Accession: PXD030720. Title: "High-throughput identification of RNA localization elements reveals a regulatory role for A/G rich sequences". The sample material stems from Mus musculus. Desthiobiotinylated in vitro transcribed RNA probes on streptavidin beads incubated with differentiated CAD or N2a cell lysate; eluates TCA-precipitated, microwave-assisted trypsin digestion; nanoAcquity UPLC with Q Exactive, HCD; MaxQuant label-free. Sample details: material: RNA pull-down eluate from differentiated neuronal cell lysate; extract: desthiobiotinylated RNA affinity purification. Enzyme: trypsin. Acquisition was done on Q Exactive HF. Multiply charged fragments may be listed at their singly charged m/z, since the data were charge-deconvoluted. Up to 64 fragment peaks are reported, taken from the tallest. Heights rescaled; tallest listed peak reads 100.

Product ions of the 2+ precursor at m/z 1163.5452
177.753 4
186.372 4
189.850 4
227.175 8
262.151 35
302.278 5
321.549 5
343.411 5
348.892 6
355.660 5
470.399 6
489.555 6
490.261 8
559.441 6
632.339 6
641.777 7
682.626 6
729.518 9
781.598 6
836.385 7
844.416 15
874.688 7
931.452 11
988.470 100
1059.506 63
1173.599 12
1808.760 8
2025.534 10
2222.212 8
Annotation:
988.470: y10
1059.506: y11
262.151: y2
844.416: y8
931.452: y9
227.175: b2
490.261: y4
632.339: y6
Leading candidate: ILEYNSDGDFLAGSPDAALDSR
Probability correct: 90%
Lower-ranked matches: none
Mods: none; Monoisotopic mass: 2325.0761 Da; Bond coverage: 8 of 21; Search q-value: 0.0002; Organism: Mus musculus; Order not shown by the fragments: E3-L11, P15-D16, L19-D20, S21-R22